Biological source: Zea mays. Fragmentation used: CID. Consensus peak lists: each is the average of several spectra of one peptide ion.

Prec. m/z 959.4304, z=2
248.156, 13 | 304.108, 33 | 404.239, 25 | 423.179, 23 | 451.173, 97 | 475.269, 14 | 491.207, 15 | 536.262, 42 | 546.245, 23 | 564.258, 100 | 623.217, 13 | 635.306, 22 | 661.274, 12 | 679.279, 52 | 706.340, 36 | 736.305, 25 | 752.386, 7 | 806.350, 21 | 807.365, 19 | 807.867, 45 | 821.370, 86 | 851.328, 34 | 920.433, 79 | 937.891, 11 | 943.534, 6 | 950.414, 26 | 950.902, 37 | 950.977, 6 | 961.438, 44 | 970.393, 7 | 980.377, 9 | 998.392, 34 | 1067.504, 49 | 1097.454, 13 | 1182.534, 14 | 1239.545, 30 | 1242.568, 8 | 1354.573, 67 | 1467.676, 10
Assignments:
248.156 → y2
404.239 → y4
475.269 → y5
635.306 → y6
706.340 → y7
821.370 → y8
920.433 → y9
1067.504 → y10
1182.534 → y11
1239.545 → y12
1354.573 → y13
1467.676 → y14
807.867 → y15 2+
304.108 → b3
451.173 → b4
564.258 → b5
679.279 → b6
736.305 → b7
851.328 → b8
998.392 → b9
1097.454 → b10
546.245 → b5-H2O
661.274 → b6-H2O
980.377 → b9-H2O
423.179 → a4
536.262 → a5
970.393 → a9
950.414 → parent-H2O 2+
950.902 → parent-NH3 2+
491.207 → internal DFID
Candidates:
- STDFIDGDFVDAC(cam)AGVTK (near certain)
Molecular formula: C82H124N20O31S
Explained intensity: 89%
Stretches of unproven order: S1-D3, G15-V16, T17-K18